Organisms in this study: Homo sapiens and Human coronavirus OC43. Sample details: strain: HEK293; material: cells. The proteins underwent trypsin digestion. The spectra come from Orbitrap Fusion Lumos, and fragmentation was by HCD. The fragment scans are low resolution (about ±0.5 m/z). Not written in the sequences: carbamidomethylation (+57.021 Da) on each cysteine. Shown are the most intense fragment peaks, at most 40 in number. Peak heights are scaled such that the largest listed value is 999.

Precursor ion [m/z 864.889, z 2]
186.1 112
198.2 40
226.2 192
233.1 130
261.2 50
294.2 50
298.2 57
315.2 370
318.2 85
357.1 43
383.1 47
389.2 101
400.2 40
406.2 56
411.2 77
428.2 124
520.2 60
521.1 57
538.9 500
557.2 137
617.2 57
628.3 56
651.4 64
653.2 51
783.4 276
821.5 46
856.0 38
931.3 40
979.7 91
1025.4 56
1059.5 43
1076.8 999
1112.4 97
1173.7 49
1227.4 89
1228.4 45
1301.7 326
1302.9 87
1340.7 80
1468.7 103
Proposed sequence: PYGALDSGFNSVDSGDK
Match confidence: almost certain, 99%
Modifications: none
Elemental formula: C74H109N19O29
Theoretical neutral mass: 1727.7639 Da
Backbone bonds with an ion: 8 of 16
From protein: DISP complex protein LRCH3 (LRCH3, Q96II8)
Position in protein: 305-321
Species: Homo sapiens
Residues whose order the peaks leave open: P1-Y2, G8-F9, N10-D13, S14-K17
Interpreted peaks: 233.1: a2+, 261.2: b2+, 318.2: b3+, 389.2: b4+, 406.2: y4+, 411.2: y8++, 557.2: y11++, 617.2: b6+, 821.5: y8+, 856.0: precursor-H2O++, 1025.4: y10+, 1112.4: y11+, 1227.4: y12+, 1228.4: y12+ iso1, 1340.7: y13+, 1468.7: y15+